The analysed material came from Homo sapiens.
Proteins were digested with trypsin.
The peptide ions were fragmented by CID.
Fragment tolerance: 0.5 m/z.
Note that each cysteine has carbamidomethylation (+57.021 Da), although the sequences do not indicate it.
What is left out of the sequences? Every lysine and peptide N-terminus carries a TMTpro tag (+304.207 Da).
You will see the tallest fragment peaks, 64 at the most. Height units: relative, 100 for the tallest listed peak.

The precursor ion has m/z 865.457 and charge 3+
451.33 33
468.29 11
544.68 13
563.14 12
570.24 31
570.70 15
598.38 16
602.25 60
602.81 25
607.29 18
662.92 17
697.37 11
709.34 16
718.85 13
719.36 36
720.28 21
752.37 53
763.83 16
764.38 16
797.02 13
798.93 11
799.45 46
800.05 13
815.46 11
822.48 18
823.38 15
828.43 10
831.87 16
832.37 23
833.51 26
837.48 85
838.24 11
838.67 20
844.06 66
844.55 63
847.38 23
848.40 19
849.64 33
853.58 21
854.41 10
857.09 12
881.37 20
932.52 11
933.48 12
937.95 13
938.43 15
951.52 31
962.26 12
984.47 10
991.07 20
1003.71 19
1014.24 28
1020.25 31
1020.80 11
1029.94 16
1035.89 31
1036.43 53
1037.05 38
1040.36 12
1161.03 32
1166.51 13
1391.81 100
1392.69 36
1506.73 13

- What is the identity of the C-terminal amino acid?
  Arginine (R).

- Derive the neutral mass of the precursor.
  The neutral mass is 2593.349 Da, from (m/z − 1.00728) × 3.

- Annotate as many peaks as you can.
  y5: 607.29
y7: 833.51
y8: 932.52
y9: 1003.71
y10: 1166.51
y12: 1391.81
y13: 1506.73
b4: 709.34
b6: 951.52
b8++: 602.25
b12++: 832.37
b13++: 881.37
b14++: 938.43
b16++: 1029.94
b18++: 1161.03
y7-H2O: 815.46
b6-H2O: 933.48
b5 or y14++: 822.48
y12 isotope: 1392.69

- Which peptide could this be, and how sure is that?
  - ASVM(ox)LEHDPQYAVILAFDVR | 99%